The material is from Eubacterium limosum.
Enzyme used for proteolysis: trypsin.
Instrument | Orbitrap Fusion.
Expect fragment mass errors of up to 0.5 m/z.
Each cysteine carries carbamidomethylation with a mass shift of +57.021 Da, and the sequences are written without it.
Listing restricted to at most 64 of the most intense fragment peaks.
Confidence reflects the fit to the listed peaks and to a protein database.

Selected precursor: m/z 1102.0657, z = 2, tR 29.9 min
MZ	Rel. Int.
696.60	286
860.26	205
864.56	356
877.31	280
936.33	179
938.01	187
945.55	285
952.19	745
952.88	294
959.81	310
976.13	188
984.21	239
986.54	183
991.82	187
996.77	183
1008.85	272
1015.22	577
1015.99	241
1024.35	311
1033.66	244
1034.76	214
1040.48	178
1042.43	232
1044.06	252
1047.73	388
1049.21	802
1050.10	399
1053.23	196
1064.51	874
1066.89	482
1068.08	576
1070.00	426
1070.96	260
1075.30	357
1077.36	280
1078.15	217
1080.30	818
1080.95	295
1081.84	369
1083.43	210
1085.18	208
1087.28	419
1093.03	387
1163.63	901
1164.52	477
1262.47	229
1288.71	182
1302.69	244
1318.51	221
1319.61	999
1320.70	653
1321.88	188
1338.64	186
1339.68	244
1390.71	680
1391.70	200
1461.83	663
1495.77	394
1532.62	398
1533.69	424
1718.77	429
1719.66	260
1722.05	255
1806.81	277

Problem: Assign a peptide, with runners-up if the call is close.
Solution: GVQISGEAAAGVVAERPEMFGK
Match confidence: very strong, 99%

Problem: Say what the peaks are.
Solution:
ion	m/z
y12	1319.61
y10	1163.63
y9	1064.51
y13	1390.71
y14	1461.83
y12+i	1320.70
y10+i	1164.52
y17	1718.77
y15+i	1533.69
y15	1532.62
b16	1495.77
precursor-H2O²⁺	1093.03
y7	864.56
y20²⁺	1024.35
y17+i	1719.66
b18	1722.05
b15	1339.68
y12-NH3	1302.69
y11	1262.47
y17²⁺	860.26
y13+i	1391.70
b12	1040.48

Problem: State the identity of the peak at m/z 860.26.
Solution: m/z 860.26 is labelled y17²⁺, which refers to the last 17 residues (GEAAAGVVAERPEMFGK), charge 2+.

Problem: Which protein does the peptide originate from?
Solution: Permease (B2M23_17650, A0A0U3FW37), residues 26 to 47.

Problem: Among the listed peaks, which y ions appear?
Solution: y7, y9, y10, y11, y12, y13, y14, y15, y17 and y20.

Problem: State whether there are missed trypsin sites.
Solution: None.